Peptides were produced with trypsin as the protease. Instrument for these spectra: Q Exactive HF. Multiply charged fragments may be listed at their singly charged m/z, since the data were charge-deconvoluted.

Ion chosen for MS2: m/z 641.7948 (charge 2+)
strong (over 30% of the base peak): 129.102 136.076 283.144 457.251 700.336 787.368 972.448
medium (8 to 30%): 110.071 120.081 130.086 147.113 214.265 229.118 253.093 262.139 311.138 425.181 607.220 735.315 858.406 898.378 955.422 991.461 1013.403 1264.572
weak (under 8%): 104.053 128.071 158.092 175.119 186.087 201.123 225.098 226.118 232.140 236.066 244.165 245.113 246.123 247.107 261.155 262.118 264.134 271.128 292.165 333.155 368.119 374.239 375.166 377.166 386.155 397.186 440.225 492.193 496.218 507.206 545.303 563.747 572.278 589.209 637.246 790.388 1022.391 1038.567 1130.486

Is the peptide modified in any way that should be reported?
No.

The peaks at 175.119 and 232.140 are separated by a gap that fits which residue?
The peaks are 57.021 apart, matching glycine (G) with residue mass 57.021.

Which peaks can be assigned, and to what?
175.12 -> y1 +R, 232.14 -> y2 +G, 457.25 -> y4 +PQ, 572.28 -> y5 +D, 700.34 -> y7 +GA, 787.37 -> y8 +S, 858.41 -> y9 +A, 972.45 -> y10 +N, 311.14 -> b2 +YF, 425.18 -> b3 +N, 496.22 -> b4 +A, 158.09 -> y1-17, 440.23 -> y4-17, 955.42 -> y10-17, 283.14 -> a2, 397.19 -> a3, 186.09 -> internal NA, 226.12 -> internal PQ, 262.12 -> internal FN, 333.16 -> internal FNA, 120.08 -> immonium F, 136.08 -> immonium Y

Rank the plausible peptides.
YFNASGADPQGR, 99%

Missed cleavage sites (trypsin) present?
No missed cleavages.

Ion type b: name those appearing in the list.
b2, b3 and b4.